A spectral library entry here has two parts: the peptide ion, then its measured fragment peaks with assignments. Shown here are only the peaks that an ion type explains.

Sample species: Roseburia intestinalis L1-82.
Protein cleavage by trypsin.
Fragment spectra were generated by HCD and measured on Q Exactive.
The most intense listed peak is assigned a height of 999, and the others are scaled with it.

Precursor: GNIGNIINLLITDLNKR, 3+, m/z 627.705
143.1177|75 <internal IG-CO>
144.0766|60 <a2>
155.0449|252 <b2-NH3>
171.1124|61 <internal IG>
172.0714|999 <b2>
175.1188|198 <y1>
187.1440|53 <internal IT-CO>
199.1805|113 <internal II-CO>
200.1391|307 <internal NI-CO>
215.1388|93 <internal IT>
227.1749|90 <internal II>
228.1340|495 <internal NI>
257.1603|205 <a3>
268.1291|79 <b3-NH3>
285.1553|485 <b3>
325.1501|87 <b4-NH3>
341.2177|323 <internal NII>
398.2398|68 <internal IGNI>
417.2561|51 <y3>
430.2533|55 <y7++>
439.1940|80 <b5-NH3>
454.3025|95 <internal IINL>
455.2622|49 <internal NIIN>
530.3400|225 <y4>
600.3599|61 <y10++>
645.3680|150 <y5>
656.9008|173 <y11++>
713.4422|53 <y12++>
746.4148|538 <y6>
798.9745|70 <y14++>
859.4987|608 <y7>
972.5831|506 <y8>
1085.6674|173 <y9>
1182.6840|67 <y10-NH3>
1199.7096|365 <y10>
1312.7959|140 <y11>
Estimated confidence: 0.99